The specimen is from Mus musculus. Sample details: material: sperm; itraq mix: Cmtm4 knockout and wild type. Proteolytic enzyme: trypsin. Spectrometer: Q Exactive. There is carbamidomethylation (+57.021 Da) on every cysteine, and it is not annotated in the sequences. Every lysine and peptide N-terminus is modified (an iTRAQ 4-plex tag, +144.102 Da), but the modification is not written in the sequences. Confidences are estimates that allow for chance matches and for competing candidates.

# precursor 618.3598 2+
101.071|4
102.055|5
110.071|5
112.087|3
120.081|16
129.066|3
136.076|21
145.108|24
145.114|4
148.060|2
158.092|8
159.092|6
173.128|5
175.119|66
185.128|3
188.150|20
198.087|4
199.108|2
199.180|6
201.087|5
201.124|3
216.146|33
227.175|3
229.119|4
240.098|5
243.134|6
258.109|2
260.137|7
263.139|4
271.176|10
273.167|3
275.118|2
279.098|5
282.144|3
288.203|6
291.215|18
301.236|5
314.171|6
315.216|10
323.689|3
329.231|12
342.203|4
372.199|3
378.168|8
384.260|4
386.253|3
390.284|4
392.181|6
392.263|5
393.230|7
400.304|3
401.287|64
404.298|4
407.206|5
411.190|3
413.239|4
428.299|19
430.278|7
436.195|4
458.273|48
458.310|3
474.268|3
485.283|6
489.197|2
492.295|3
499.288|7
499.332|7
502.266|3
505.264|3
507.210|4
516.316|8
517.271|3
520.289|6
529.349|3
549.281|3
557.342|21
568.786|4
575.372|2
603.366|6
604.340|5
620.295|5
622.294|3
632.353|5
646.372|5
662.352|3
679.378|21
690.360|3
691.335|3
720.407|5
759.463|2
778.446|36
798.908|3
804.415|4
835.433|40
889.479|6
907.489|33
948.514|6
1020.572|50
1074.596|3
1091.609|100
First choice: ALEVYDLIR
Probability correct: 99%
Alternative assignments: -
Formula: C54[13C]3H94N13[15N]O16
Calculated mass: 1234.7043 Da
Mass error: +0.6 ppm
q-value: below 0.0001
Neutral mass: 1234.705 Da
Annotated peaks: 102.055 E immonium, 112.087 R-NH3 immonium, 136.076 Y immonium, 145.108 tag ion, 158.092 y1-NH3, 175.119 y1, 188.150 a1, 199.180 LI-CO internal, 201.124 EV-CO internal, 216.146 b1, 227.175 LI internal, 229.119 EV internal, 243.134 LE internal, 263.139 VY internal, 271.176 y2-NH3, 279.098 YD internal, 288.203 y2, 301.236 a2, 329.231 b2, 342.203 LEV internal, 378.168 VYD internal, 384.260 y3-NH3, 392.181 EVY internal, 401.287 y3, 430.278 a3, 458.273 b3, 499.288 y4-NH3, 505.264 LEVY internal, 507.210 EVYD internal, 516.316 y4, 529.349 a4, 557.342 b4, 662.352 y5-NH3, 679.378 y5, 720.407 b5, 778.446 y6, 835.433 b6, 889.479 y7-H2O, 907.489 y7, 948.514 b7, 1020.572 y8